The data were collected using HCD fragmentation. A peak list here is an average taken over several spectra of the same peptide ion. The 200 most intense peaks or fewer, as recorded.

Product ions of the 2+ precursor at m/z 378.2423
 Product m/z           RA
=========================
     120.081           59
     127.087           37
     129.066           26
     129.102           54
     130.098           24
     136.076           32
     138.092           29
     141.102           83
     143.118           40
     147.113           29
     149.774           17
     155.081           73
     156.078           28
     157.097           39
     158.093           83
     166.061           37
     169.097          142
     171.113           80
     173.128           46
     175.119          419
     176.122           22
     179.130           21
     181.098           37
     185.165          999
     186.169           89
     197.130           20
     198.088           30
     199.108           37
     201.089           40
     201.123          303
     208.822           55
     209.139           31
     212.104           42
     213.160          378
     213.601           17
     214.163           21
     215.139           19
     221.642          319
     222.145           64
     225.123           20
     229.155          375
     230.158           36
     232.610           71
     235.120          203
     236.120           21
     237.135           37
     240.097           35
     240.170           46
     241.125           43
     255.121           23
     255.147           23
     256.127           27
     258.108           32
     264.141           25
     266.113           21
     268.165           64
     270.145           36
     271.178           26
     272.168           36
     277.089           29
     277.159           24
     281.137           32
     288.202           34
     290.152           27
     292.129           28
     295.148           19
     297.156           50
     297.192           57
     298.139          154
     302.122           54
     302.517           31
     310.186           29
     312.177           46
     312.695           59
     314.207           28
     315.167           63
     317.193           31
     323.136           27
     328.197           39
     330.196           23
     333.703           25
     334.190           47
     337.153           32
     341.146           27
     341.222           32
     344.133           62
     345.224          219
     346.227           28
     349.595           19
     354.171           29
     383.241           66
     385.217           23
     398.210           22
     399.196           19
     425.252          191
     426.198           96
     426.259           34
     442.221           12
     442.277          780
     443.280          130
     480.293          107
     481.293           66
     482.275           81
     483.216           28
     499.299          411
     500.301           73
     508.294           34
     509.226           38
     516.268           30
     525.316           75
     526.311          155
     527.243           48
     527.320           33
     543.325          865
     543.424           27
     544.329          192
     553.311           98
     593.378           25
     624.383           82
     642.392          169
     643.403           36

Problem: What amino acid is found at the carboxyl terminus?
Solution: That is arginine (R).

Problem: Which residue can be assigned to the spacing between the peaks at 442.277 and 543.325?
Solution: The gap comes to 101.048. The residue that fits is threonine (T), residue mass 101.048.

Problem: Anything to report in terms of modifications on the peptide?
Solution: Nope.

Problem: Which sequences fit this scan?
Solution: IVTPGLR
Assignment confidence: very likely
Also possible: LVTPGIR [long shot]
The sequence fits with Ile and with Leu.

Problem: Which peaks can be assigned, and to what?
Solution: 127.087 PG-CO internal; 143.118 GL-CO internal; 155.081 PG internal; 158.093 y1-NH3; 171.113 GL internal; 173.128 VT-CO internal; 175.119 y1; 176.122 y1 isotope; 181.098 TP-H2O internal; 185.165 a2; 186.169 a2 isotope; 199.108 TP internal; 201.123 VT internal; 213.160 b2; 214.163 b2 isotope; 221.642 y4^2+; 222.145 y4^2+ isotope; 256.127 TPG internal; 268.165 PGL internal; 271.178 y2-NH3; 272.168 y5^2+; 288.202 y2; 312.695 y6-H2O^2+; 314.207 b3; 328.197 y3-NH3; 345.224 y3; 346.227 y3 isotope; 425.252 y4-NH3; 426.259 y4-NH3 isotope; 442.277 y4; 443.280 y4 isotope; 525.316 y5-H2O; 543.325 y5; 544.329 y5 isotope; 624.383 y6-H2O; 642.392 y6; 643.403 y6 isotope